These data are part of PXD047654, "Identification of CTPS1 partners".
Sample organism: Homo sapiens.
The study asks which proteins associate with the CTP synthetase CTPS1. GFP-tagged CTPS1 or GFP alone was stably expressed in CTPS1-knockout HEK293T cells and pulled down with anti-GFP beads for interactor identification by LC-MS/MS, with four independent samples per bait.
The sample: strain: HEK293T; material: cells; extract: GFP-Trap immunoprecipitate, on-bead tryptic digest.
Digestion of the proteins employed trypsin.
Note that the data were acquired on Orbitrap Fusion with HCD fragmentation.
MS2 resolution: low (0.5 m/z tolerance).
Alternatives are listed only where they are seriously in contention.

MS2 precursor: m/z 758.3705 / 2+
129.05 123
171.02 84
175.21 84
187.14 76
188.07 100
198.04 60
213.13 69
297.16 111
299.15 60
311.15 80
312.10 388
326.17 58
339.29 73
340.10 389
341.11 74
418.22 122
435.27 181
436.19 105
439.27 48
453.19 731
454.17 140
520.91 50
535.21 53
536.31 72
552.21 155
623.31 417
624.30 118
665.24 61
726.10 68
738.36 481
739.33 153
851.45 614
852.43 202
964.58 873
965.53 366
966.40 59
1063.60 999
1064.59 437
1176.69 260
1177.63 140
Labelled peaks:
- y1, 175.21
- y3, 453.19
- y7, 851.45
- y10, 1176.69
- b3, 340.10
- b6, 665.24
- b10, 1063.60
- y3-H2O, 435.27
- a2, 213.13
- a3, 312.10
- y3 13C, 454.17
- y7 13C, 852.43
- b10 13C, 1064.59
- y10 13C, 1177.63
Likeliest peptide: [Gln->pyro-Glu]-QEVPEVTLSPDYR
Estimated probability: 0.75
Lower-ranked matches: something else 0.25
Measured neutral mass: 1514.726 Da